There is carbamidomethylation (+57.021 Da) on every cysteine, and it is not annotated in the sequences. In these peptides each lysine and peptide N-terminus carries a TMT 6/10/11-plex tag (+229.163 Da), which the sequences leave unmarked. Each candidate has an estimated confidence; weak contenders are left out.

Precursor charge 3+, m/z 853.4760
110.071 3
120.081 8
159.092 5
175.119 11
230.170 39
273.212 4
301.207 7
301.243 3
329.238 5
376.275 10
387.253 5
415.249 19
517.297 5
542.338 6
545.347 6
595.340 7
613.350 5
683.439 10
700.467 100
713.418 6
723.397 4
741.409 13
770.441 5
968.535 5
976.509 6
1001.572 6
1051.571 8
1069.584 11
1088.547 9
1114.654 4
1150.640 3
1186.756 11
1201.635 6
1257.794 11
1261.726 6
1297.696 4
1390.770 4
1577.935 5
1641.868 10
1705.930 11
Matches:
* ANPTQLNTVEFLWDPAKR [0.99]
Chemical formula: C111[13C]8H186N28[15N]2O32 | Calculated mass: 2557.4059 Da | Cleavages seen: 12 of 17 | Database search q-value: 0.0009 | Taxon: Homo sapiens | Precursor neutral mass: 2557.406 Da | Order not fixed by the main ion series: P3-T4, L6-N7, W13-D14, P15-K17
Peak assignments:
imm. F	120.081
imm. W	159.092
y1	175.119
intact tag	230.170
a1	273.212
b1	301.207
a2	387.253
b2	415.249
b4-18	595.340
b4	613.350
y4-17	683.439
y4	700.467
a5	713.418
b5-18	723.397
b5	741.409
b7	968.535
y6	1001.572
b8-18	1051.571
b8	1069.584
y7	1114.654
b9-18	1150.640
y8	1261.726
b10	1297.696
y9	1390.770

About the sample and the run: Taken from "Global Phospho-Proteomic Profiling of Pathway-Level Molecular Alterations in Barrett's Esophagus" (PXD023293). Species of origin: Homo sapiens. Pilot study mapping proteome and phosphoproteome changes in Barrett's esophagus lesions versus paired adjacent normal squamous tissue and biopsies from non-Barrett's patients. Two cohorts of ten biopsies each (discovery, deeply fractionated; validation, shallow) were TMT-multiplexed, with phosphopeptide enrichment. The sample: material: esophageal biopsy; multiplexed: Barrett's esophagus, paired adjacent normal and non-Barrett's control biopsies. Proteins were digested with trypsin. Instrument used: Q Exactive HF-X. Fragments with a clear isotope pattern were recalculated as singly charged ions.